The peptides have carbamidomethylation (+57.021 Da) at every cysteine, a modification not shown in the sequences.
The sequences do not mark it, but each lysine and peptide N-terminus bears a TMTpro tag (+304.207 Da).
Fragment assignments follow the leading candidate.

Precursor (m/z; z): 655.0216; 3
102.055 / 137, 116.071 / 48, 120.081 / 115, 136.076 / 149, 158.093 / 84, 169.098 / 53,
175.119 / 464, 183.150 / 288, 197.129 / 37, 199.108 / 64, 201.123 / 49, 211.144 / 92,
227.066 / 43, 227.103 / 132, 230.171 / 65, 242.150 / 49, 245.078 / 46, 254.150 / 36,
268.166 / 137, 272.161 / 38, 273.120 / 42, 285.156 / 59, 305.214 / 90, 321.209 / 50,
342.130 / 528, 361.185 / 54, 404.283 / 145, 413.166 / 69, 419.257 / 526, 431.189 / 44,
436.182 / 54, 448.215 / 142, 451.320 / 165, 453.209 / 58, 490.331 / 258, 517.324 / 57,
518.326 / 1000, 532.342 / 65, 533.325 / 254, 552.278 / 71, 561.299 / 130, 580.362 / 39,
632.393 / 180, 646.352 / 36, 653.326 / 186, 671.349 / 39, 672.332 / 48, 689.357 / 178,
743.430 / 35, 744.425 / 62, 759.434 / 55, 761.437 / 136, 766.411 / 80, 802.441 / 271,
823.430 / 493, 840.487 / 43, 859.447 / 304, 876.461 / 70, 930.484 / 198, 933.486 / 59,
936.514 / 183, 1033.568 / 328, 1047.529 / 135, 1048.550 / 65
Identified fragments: 175.119 [y1], 453.209 [y3], 552.278 [y4], 653.326 [y5], 766.411 [y6], 823.430 [y7], 936.514 [y8], 1033.568 [y9], 419.257 [b1], 518.326 [b2], 744.425 [b4], 859.447 [b5], 930.484 [b6], 158.093 [y1-NH3], 273.120 [y2-NH3], 436.182 [y3-NH3], 490.331 [a2], 169.098 [internal-AP], 183.150 [internal-PL-CO], 197.129 [internal-VP], 199.108 [internal-PE-CO], 201.123 [internal-TV], 211.144 [internal-PL], 227.066 [internal-ED-H2O], 227.103 [internal-PE], 245.078 [internal-ED], 254.150 [internal-GLT-H2O], 268.166 [internal-PLG], 272.161 [internal-GLT], 342.130 [internal-PED], 413.166 [internal-PEDA], 102.055 [immonium E], 136.076 [immonium Y], 305.214 [whole tag]
Proposed peptides: {"NVPEDAPLGLTVYDR": 0.99}
Modified residues: only the fixed ones | Elemental formula: C81[13C]7H140N20[15N]2O28 | Theoretical neutral mass: 1962.0383 Da | Precursor mass error: +2.4 ppm | Cleavages seen: 12 of 14 | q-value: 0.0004 | Neutral mass: 1962.043 Da

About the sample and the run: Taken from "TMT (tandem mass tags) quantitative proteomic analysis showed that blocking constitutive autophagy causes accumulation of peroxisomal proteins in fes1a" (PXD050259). organism=Arabidopsis thaliana. Nine-day-old seedlings were lysed in SDT buffer, digested with trypsin by FASP, and 100 µg peptides per sample were TMT-labelled. The pooled peptides were fractionated and analysed by LC-MS/MS on a Q Exactive HF. The sample: material: seedlings; medium: MS solid medium. Enzyme used for proteolysis: trypsin. Measured on Q Exactive HF (HCD).